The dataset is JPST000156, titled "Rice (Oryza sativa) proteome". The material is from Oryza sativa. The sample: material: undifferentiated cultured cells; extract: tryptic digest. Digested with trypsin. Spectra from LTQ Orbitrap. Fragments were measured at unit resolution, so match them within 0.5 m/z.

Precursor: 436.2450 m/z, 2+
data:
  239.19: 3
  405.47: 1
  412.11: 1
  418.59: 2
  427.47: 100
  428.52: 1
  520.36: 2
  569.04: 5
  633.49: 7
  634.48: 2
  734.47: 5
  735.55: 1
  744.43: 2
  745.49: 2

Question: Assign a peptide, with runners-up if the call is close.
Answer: HTLTMLR (confidence 98%)

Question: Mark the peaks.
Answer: precursor-H2O++ (427.47); y5 (633.49); y6 (734.47); b2 (239.19); y5 M+1 (634.48); y6 M+1 (735.55)